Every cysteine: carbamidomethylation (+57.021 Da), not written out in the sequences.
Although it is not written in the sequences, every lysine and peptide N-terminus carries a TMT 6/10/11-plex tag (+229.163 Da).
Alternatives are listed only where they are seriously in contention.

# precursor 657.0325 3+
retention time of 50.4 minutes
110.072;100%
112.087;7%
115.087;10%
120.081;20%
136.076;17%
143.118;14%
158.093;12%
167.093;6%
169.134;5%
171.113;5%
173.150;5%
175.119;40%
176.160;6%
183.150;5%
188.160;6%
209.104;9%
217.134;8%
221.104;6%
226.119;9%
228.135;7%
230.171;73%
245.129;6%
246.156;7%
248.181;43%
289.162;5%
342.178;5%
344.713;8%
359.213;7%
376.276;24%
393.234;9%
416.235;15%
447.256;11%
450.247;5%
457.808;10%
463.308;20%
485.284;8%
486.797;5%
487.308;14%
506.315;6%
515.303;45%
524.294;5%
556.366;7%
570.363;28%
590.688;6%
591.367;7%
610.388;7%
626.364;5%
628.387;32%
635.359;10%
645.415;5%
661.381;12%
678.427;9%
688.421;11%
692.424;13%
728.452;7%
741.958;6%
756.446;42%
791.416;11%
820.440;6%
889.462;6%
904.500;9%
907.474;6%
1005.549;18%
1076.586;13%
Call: EGVIQHATINNLAFGR
Estimated probability: 99%
Other candidates: nothing close
Modified residues: only the fixed ones; Matched intensity: 56%; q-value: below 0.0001; Neutral mass: 1968.076 Da; Residues whose order the peaks leave open: N10-L12, A13-G15
Matched peaks: y1 +R 175.12, y4 +AFG 450.25, y7 +NNL 791.42, y8 +I 904.50, y9 +T 1005.55, y10 +A 1076.59, b1 +E 359.21, b2 +G 416.24, b3 +V 515.30, b4 +I 628.39, b5 +Q 756.45, b6++ +H 447.26, y1-NH3 158.09, b8-H2O++ 524.29, a3 487.31, a5 728.45, int(HA) 209.10, int(IN) 228.14, int(INN) 342.18, H immonium 110.07, R-NH3 immonium 112.09, F immonium 120.08, whole tag 230.17
Looks chimeric with: YIEGQSIGIIPDGTDDKGKPHK, 5+, precursor 657.78. Ions: y1 376.28, b2 506.32, y3 610.39, b3 635.36, b5 820.44, b6 907.47

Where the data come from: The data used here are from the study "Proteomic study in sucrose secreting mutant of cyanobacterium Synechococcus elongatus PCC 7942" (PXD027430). Species of origin: Synechococcus elongatus PCC 7942 = FACHB-805. The digesting enzyme was trypsin. MS/MS acquired on Q Exactive HF.